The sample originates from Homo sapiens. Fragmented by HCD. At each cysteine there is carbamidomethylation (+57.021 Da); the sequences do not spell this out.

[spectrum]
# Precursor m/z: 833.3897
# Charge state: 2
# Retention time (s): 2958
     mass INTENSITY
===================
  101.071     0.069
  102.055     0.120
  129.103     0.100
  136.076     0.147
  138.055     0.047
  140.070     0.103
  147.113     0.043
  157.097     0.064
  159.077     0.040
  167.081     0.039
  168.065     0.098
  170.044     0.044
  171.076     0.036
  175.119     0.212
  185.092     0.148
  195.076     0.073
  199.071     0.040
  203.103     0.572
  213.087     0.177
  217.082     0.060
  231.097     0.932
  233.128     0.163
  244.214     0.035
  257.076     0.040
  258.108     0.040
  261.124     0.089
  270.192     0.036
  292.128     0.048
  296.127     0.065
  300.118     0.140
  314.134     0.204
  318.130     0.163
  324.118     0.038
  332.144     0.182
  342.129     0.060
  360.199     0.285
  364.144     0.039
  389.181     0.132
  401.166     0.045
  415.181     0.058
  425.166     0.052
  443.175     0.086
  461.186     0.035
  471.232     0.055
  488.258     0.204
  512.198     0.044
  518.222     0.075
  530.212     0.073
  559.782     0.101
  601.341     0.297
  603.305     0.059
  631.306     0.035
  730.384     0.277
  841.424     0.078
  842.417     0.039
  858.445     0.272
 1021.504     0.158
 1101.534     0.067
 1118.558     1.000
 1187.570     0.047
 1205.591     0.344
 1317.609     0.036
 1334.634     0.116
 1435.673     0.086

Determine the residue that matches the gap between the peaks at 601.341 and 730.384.
The separation is 129.043, consistent with glutamate (E) at residue mass 129.043.

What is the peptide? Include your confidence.
1. TETESPYQELQGQR: 99%

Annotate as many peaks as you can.
1118.558 = y9, 231.097 = b2, 203.103 = a2, 1205.591 = y10, 601.341 = y5, 360.199 = y3, 730.384 = y6, 858.445 = y7, 175.119 = y1, 488.258 = y4, 314.134 = b3-H2O, 332.144 = b3, 213.087 = b2-H2O, 233.128 = internal PY-CO, 318.130 = internal TES, 1021.504 = y8, 185.092 = internal SP, 136.076 = Y immonium, 300.118 = internal TES-H2O, 389.181 = internal PYQ, 102.055 = E immonium, 1334.634 = y11, 559.782 = y9^2+, 261.124 = internal PY, 443.175 = b4-H2O, 1435.673 = y12, 841.424 = y7-NH3, 518.222 = internal PYQE, 530.212 = b5-H2O, 101.071 = Q immonium, 1101.534 = y9-NH3, 157.097 = internal SP-CO, 217.082 = internal ES, 603.305 = y10^2+, 415.181 = internal TESP, 471.232 = y4-NH3, 292.128 = internal YQ, 1187.570 = y10-H2O, 199.071 = internal ES-H2O, 258.108 = internal QE, 167.081 = internal SP-H2O, 1317.609 = y11-NH3, 461.186 = b4, 631.306 = internal PYQEL

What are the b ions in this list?
b2, b3 and b4.

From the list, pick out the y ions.
y1, y3, y4, y5, y6, y7, y8, y9, y10, y11 and y12.

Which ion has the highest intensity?
m/z 1118.558 = y9; the last 9 residues (PYQELQGQR), charge 1+.

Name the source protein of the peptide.
TYRO protein tyrosine kinase-binding protein (TYROBP, O43914), residues 85 to 98.